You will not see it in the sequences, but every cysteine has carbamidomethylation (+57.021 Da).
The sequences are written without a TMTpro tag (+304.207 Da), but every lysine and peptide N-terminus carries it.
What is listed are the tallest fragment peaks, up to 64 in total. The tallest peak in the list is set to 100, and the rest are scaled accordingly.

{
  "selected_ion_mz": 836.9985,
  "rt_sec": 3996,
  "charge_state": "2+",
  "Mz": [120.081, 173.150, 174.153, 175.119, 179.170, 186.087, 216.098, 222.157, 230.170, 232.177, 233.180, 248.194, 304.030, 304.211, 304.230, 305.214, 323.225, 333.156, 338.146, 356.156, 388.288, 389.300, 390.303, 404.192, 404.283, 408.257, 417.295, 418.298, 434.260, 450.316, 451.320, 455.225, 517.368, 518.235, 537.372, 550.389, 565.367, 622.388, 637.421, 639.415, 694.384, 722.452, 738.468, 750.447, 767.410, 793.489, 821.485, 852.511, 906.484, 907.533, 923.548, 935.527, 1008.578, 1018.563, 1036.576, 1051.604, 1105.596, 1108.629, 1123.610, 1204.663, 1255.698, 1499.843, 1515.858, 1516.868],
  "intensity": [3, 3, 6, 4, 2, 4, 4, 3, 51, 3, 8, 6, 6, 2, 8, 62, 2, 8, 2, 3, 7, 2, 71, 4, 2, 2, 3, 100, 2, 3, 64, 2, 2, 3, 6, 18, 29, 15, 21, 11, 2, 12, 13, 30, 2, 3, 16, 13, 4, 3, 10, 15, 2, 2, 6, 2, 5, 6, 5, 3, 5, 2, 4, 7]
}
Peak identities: 451.320 (y1 +K), 550.389 (y2 +V), 637.421 (y3 +S), 738.468 (y4 +T), 852.511 (y5 +N), 923.548 (y6 +A), 1051.604 (y7 +Q), 1108.629 (y8 +G), 1255.698 (y9 +F), 418.298 (b1 +I), 565.367 (b2 +F), 622.388 (b3 +G), 750.447 (b4 +Q), 821.485 (b5 +A), 935.527 (b6 +N), 1036.576 (b7 +T), 1123.610 (b8 +S), 1018.563 (b7-H2O), 1105.596 (b8-H2O), 1204.663 (b9-H2O), 390.303 (a1), 537.372 (a2), 722.452 (a4), 793.489 (a5), 907.533 (a6), 1008.578 (a7), 186.087 (int GQ), 216.098 (int NT), 333.156 (int FGQ), 404.192 (int FGQA), 120.081 (imm(F)), 305.214 (cleaved tag)
Suggested sequence: IFGQANTSVK
How sure: 99%
Error: +1.2 ppm | Protein: Long-chain-fatty-acid--CoA ligase 1 (Acsl1, P18163) | Position in protein: 378-387 | Precursor neutral mass: 1671.982 Da | Order not fixed by the main ion series: none

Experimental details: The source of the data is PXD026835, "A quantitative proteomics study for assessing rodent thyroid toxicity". In terms of species, the sample is from Rattus norvegicus. Conditions of this sample: strain: Wistar (RjHan:WI), male; material: liver; fraction: 1. Protein digestion was performed with trypsin. The spectra come from Q Exactive HF, and fragmentation was by HCD.